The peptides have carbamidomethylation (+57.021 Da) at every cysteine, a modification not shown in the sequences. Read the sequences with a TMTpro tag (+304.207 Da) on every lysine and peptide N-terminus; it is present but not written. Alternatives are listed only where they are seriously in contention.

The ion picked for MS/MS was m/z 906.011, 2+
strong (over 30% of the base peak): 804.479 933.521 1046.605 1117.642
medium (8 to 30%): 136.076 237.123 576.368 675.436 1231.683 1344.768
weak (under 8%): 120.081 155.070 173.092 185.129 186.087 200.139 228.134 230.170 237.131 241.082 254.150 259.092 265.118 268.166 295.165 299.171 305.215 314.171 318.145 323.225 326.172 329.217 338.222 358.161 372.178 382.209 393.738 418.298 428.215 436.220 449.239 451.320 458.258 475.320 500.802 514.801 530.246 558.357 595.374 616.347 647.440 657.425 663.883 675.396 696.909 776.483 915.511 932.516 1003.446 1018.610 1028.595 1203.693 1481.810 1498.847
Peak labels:
y2 +YL: 295.165
b1 +L: 418.298
b2 +G: 475.320
b3 +T: 576.368
b4 +V: 675.436
b5 +E: 804.479
b6 +E: 933.521
b7 +L: 1046.605
b8 +A: 1117.642
b9 +N: 1231.683
b10 +L: 1344.768
y4-18: 449.239
b3-18: 558.357
b4-18: 657.425
b6-18: 915.511
b7-18: 1028.595
b12-18: 1498.847
a4: 647.440
a5: 776.483
a7: 1018.610
a9: 1203.693
internal AT: 173.092
internal LA: 185.129
internal AN: 186.087
internal NL-28: 200.139
internal NL: 228.134
internal TY-28: 237.123
internal EE-18: 241.082
internal EE: 259.092
internal TY: 265.118
internal LAN: 299.171
internal ELA: 314.171
internal VEE: 358.161
internal EEL: 372.178
internal ELAN: 428.215
Y immonium: 136.076
cleaved tag: 305.215
Best candidate: LGTVEELANLATYL
Match confidence: 0.99
Competing matches: none found
Monoisotopic mass: 1810.0049 Da
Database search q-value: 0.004
Taxon: Python bivittatus
Precursor neutral mass: 1810.007 Da
Residues the ladder does not order: A11-T12, Y13-L14

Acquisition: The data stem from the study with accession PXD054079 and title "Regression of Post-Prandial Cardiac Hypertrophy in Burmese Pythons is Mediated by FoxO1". The sample originates from Python bivittatus. Conditions of this sample: material: heart ventricle tissue; mixed: pooled feeding timepoints (TMT multiplex). Proteins were proteolysed with trypsin. Run on Q Exactive HF-X. Processing: isotope clusters collapsed and converted to charge 1; other peaks left as measured.